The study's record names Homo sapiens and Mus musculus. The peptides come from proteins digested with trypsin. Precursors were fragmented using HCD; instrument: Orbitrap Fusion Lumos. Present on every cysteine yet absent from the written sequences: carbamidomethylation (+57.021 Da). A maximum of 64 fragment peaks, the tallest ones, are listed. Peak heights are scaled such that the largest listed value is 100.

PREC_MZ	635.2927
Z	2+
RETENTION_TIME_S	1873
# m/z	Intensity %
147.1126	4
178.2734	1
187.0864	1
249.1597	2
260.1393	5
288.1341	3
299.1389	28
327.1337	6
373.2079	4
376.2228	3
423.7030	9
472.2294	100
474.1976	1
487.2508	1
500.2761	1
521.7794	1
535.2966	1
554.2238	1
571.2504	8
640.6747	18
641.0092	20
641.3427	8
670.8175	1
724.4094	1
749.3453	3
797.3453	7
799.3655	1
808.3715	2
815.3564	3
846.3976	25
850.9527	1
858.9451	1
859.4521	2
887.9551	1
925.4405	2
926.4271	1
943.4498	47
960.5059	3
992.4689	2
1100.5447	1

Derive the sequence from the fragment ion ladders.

Neutral precursor mass: 1268.571 Da, from m/z 635.2927 at charge 2+.

y series, C-terminal residue first, counted from water plus a proton (19.018):
y1 147.1126: +128.0948 = K
y3 373.2079: +226.0953 = a gap that fits E + P (order open)
y4 487.2508: +114.0429 = N
y6 749.3453: +262.0945 = a gap that fits D + F, or M + M (order open)
y7 846.3976: +97.0523 = P
y8 943.4498: +97.0522 = P
Last y -> MH+ (whole peptide): 326.13 = tentatively Y + Y

The steps fix (326.13 Da)PP(262.0945 Da)N(226.0953 Da)K, where a mass stands for residues that they leave open.

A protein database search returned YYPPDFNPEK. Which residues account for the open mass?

- YY: calculated 326.127, observed 326.13
- DF: calculated 262.095, observed 262.0945
- PE: calculated 226.095, observed 226.0953
The whole peptide comes to 1268.571 Da, against 1268.571 measured.

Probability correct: 99%
Peak annotations:
y1: 147.1126
y3: 373.2079
y4: 487.2508
y6: 749.3453
y7: 846.3976
y7++: 423.7030
y8: 943.4498
y8++: 472.2294
b2: 327.1337
y8-H2O: 925.4405
y8-NH3: 926.4271
a2: 299.1389
internal PDFN: 474.1976
internal PPDFN: 571.2504